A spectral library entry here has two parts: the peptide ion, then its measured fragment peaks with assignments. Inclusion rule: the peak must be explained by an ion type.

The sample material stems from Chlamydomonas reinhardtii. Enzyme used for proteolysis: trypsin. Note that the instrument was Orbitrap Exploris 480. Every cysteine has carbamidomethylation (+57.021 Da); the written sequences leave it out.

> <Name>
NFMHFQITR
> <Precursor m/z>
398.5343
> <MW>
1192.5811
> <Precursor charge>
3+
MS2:
[158.093, 8%] = y_1-NH3
[175.119, 48%] = y_1
[234.124, 32%] = a_2
[241.113, 8%] = internal MH-CO
[257.141, 8%] = internal HF-CO
[259.141, 13%] = y_2-NH3
[269.107, 36%] = internal MH
[276.135, 11%] = internal FQ
[276.167, 73%] = y_2
[285.136, 10%] = internal HF
[330.635, 8%] = b_5-NH3²⁺
[389.251, 60%] = y_3
[392.711, 13%] = y_6-NH3²⁺
[401.223, 49%] = y_6²⁺
[416.176, 8%] = internal FMH
[458.232, 9%] = y_7-NH3²⁺
[466.744, 16%] = y_7²⁺
[500.283, 40%] = y_4-NH3
[517.311, 33%] = y_4
[647.353, 12%] = y_5-NH3
[664.378, 100%] = y_5
[801.436, 27%] = y_6
Match confidence: high

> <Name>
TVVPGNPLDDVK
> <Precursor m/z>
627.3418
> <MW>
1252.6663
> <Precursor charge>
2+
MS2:
[155.082, 3%] = internal PG
[173.129, 46%] = a_2
[197.129, 1%] = internal VP
[201.124, 65%] = b_2
[246.182, 9%] = y_2
[269.125, 9%] = internal PGN
[300.192, 8%] = b_3
[326.170, 1%] = internal PLD
[361.208, 2%] = y_3
[368.193, 1%] = internal VPGN
[441.198, 4%] = internal PLDD
[469.236, 2%] = y_9-NH3²⁺
[476.236, 3%] = y_4
[477.748, 44%] = y_9²⁺
[479.260, 2%] = internal PGNPL
[527.283, 14%] = y_10²⁺
[540.267, 3%] = internal PLDDV
[594.289, 7%] = internal PGNPLD
[686.372, 23%] = y_6
[800.417, 6%] = y_7
[857.437, 15%] = y_8
[936.482, 3%] = y_9-H2O
[937.464, 2%] = y_9-NH3
[954.490, 100%] = y_9
[1053.558, 13%] = y_10
Match confidence: high

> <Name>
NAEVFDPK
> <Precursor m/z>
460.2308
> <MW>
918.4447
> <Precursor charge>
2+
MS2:
[147.113, 14%] = y_1
[158.093, 35%] = a_2
[169.061, 7%] = b_2-NH3
[186.088, 22%] = b_2
[201.087, 4%] = internal AE
[201.124, 6%] = internal EV-CO
[226.155, 13%] = y_2-H2O
[229.119, 4%] = internal EV
[244.166, 100%] = y_2
[263.103, 4%] = internal FD
[298.104, 3%] = b_3-NH3
[315.130, 16%] = b_3
[359.193, 5%] = y_3
[506.262, 11%] = y_4
[605.330, 13%] = y_5
[716.359, 6%] = y_6-H2O
[734.373, 14%] = y_6
[805.410, 4%] = y_7
Match confidence: high

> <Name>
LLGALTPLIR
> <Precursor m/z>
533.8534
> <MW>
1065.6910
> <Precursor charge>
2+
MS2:
[175.119, 42%] = y_1
[199.181, 100%] = a_2
[227.176, 29%] = b_2
[284.197, 18%] = b_3
[498.340, 27%] = y_4
[599.388, 26%] = y_5
[712.473, 21%] = y_6
[840.531, 73%] = y_8
Match confidence: high